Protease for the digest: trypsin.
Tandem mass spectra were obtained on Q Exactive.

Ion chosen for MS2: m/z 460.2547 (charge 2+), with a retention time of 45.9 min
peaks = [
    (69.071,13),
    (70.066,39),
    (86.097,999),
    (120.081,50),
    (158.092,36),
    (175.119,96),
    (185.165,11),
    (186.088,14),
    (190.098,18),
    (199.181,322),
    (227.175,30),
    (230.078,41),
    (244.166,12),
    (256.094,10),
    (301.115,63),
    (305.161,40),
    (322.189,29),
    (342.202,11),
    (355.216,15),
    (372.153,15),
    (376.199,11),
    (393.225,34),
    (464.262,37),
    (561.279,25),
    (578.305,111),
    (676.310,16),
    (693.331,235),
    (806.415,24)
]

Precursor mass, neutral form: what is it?
918.495 Da, the result of (m/z minus 1.00728) times 2.

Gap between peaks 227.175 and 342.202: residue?
Observed difference: 115.027. Matching residue: aspartate (D). Residue mass: 115.027.

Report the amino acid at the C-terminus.
Arginine, i.e. R.

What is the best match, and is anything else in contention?
1. LIDNAAFR | 99%

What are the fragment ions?
immonium L/I (86.10), immonium F (120.08), y1-NH3+ (158.09), y1+ (175.12), int NA (186.09), a2+ (199.18), b2+ (227.18), int DN (230.08), int DNA (301.12), y2-NH3+ (305.16), y2+ (322.19), b3+ (342.20), int DNAA (372.15), y3-NH3+ (376.20), y3+ (393.23), y4+ (464.26), y5-NH3+ (561.28), y5+ (578.31), y6-NH3+ (676.31), y6+ (693.33), y7+ (806.42)

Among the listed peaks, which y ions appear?
y1, y2, y3, y4, y5, y6 and y7.

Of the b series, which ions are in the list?
b2 and b3.

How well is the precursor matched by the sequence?
The computed m/z is 460.2534; the error is therefore +2.8 ppm.

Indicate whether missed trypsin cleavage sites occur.
Zero missed sites.